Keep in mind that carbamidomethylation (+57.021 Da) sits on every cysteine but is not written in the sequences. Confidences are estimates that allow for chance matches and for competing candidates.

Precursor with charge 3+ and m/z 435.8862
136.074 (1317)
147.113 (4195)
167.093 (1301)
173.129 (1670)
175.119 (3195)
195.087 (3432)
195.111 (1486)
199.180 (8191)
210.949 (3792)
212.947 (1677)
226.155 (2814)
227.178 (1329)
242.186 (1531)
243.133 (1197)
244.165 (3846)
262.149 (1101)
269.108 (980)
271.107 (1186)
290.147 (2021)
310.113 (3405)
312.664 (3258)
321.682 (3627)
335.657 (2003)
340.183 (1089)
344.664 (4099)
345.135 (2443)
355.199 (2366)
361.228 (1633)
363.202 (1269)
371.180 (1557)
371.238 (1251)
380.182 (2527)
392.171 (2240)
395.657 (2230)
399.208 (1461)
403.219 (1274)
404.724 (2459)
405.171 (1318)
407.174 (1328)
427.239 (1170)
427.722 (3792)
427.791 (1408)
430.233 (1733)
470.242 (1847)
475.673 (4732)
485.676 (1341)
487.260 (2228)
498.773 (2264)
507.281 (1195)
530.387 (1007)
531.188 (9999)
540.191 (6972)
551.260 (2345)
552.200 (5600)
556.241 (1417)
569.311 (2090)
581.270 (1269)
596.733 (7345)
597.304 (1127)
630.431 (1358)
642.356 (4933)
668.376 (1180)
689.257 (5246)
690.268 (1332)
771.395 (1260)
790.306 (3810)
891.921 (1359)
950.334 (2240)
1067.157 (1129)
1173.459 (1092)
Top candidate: GHDPKEPEQLR 90%
Mods: none
Monoisotopic mass: 1304.6473 Da
Matched intensity: 13%
Cleavages seen: 5 of 10
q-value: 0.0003
Precursor neutral mass: 1304.637 Da
Explained peaks:
- a2, 167.093
- y1, 175.119
- b2, 195.087
- b3, 310.113
- y5^2, 321.682
- y8^2, 498.773
- y5, 642.356
- y6, 771.395

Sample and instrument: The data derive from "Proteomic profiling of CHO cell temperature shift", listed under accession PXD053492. Sample source (organism): Cricetulus griseus. Experimental condition: strain: CHO-K1 (monoclonal antibody producing); material: cells; medium: SFM-II; treatment: temperature shift to 31 °C. Digested with trypsin. Acquisition: HCD on Orbitrap Eclipse.